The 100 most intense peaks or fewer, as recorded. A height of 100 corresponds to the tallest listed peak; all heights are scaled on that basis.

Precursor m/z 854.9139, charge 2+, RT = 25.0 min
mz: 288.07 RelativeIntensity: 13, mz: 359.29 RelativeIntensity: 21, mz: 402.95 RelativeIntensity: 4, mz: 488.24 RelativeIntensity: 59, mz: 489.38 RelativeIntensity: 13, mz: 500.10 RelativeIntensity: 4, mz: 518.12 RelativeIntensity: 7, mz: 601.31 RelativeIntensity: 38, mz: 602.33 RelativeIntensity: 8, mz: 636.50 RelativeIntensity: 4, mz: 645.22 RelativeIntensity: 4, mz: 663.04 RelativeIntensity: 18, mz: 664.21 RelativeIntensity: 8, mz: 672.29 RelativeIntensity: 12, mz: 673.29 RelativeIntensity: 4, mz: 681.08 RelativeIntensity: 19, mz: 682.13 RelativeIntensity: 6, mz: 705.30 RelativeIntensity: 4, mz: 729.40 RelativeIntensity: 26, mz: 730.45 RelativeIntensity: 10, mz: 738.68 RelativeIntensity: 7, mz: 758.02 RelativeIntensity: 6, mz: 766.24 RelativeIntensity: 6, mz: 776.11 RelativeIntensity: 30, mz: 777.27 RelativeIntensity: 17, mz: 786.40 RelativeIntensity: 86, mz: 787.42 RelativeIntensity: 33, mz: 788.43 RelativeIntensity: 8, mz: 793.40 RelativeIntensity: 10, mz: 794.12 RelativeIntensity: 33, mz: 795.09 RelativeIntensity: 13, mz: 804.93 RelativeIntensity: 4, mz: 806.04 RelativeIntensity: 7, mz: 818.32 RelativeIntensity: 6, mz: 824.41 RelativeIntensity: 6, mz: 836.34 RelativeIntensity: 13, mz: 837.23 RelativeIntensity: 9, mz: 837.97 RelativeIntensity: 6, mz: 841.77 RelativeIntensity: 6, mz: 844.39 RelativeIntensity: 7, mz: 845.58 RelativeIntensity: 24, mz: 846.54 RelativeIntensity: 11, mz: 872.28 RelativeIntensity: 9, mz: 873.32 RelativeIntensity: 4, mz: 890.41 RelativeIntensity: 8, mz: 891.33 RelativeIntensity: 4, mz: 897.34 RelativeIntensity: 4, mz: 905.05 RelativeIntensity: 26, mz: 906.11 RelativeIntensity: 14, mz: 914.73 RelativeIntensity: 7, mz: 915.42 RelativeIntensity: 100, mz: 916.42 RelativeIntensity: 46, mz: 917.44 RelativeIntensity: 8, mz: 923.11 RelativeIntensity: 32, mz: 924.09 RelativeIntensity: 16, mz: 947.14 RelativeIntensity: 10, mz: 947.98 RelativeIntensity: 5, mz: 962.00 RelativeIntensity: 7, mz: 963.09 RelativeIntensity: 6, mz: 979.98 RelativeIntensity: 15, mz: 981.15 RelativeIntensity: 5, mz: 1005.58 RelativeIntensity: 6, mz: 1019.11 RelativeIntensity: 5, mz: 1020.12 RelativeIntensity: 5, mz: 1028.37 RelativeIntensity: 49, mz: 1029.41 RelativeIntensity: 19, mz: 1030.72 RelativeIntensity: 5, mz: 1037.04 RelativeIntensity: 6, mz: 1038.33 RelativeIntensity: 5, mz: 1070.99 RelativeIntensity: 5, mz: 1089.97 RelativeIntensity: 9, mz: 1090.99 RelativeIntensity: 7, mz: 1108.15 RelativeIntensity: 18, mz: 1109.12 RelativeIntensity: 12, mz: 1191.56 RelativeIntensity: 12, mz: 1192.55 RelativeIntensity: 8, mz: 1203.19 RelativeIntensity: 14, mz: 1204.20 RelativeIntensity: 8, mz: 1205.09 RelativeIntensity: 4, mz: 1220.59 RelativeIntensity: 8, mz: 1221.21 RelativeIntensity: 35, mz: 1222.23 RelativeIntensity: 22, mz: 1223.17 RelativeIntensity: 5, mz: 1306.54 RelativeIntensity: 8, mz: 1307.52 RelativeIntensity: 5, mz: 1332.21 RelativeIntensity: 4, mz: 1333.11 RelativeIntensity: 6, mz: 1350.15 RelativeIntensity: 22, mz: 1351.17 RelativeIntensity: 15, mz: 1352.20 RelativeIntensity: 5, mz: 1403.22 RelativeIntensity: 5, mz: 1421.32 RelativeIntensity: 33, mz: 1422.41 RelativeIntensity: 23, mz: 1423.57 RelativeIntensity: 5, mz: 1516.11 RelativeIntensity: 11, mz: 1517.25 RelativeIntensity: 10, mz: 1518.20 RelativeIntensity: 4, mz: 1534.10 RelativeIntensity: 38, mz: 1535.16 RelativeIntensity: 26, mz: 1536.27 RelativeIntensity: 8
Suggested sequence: TWDDYIEGGAIEAIR
Confidence in the match: 0.99
Alternatives: none found
Calculated monoisotopic mass: 1707.8104 Da; Bond coverage: 10 of 14; Observed mass: 1707.813 Da; Residues the ladder does not order: T1-D3, A13-R15
Assignments:
ion	m/z
y2 or b2	288.07
y3	359.29
b3	402.95
y4	488.24
y4 iso1	489.38
b4-H2O	500.10
b4	518.12
y5	601.31
y5 iso1	602.33
b5-H2O	663.04
b5-H2O iso1	664.21
y6	672.29
y6 iso1	673.29
b5	681.08
b5 iso1	682.13
y7	729.40
y7 iso1	730.45
a6	766.24
b6-H2O	776.11
b6-H2O iso1	777.27
y8	786.40
y8 iso1	787.42
b6	794.12
b6 iso1	795.09
p-H2O 2+	845.58
y9-H2O	897.34
b7-H2O	905.05
b7-H2O iso1	906.11
y9	915.42
y9 iso1	916.42
b7	923.11
b7 iso1	924.09
b8	979.98
b8 iso1	981.15
b9-H2O	1019.11
y10	1028.37
y10 iso1	1029.41
b10	1108.15
b10 iso1	1109.12
y11	1191.56
y11 iso1	1192.55
b11	1221.21
b11 iso1	1222.23
y12	1306.54
y12 iso1	1307.52
y13 or b13	1421.32

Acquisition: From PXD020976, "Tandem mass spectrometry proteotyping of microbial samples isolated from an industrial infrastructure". Microbial isolates from water of two industrial radionuclide storage pools were cultured and identified by tandem mass spectrometry proteotyping (phylopeptidomics). Each isolate proteome was analysed to determine its taxonomy, with no experimental comparison between conditions. Digestion protease: trypsin. Mass spectrometer used: LTQ Orbitrap. MS2 resolution: low (0.5 m/z tolerance).